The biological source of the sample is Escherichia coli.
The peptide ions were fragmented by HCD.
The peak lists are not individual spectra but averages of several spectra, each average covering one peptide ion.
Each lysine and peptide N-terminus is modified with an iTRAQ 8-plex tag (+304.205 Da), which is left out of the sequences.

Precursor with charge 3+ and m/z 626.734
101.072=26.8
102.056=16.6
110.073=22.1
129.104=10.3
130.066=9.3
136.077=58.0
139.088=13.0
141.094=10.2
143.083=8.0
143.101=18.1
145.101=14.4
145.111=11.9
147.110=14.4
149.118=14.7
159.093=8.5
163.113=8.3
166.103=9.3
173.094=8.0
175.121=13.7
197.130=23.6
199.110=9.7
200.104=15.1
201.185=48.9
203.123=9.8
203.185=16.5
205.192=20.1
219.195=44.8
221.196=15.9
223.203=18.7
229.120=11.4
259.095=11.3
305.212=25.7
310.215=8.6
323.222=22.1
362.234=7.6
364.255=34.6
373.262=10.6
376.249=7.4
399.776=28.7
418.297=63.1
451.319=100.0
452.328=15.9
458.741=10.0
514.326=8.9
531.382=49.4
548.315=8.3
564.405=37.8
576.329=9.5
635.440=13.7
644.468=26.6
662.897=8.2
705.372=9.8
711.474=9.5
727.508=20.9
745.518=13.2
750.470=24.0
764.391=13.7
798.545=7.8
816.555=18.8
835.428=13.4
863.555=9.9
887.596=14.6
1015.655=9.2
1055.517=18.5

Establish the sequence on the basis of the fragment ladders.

The neutral mass is 1877.180 Da for the 3+ precursor at m/z 626.734.

y ladder from the C-terminus, baseline water + proton = 19.018:
y1 451.319: +432.301 = K(+304.21)
y2 564.405: +113.086 = L/I
y3 635.440: +71.035 = A
y4 750.470: +115.030 = D
y5 863.555: +113.085 = L/I
From the final y ion to the whole peptide (MH+): 1014.63 = unidentified residues

Reading the b ions from the N-terminus, with a proton (1.007) as the start:
b1 418.297: +417.290 = L/I with the terminal +304.21
b2 531.382: +113.085 = L/I
b3 644.468: +113.086 = L/I
b4 745.518: +101.050 = T
b5 816.555: +71.037 = A
b6 887.596: +71.041 = A
b7 1015.655: +128.059 = Q

The peptide assignment is LILTAAQLDALK, for which the calculated mass is 1877.181 Da. Caveat: nothing in these steps tells L from I.

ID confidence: 99%
Fragment annotation: Imm-Q = 101.072, intact tag = 305.212, b1 = 418.297, y1 = 451.319, y1 13C = 452.328, b2 = 531.382, y2 = 564.405, y3 = 635.440, b3 = 644.468, b4-H2O = 727.508, b4 = 745.518, y4 = 750.470, b5-H2O = 798.545, b5 = 816.555, y5 = 863.555, b6 = 887.596, b7 = 1015.655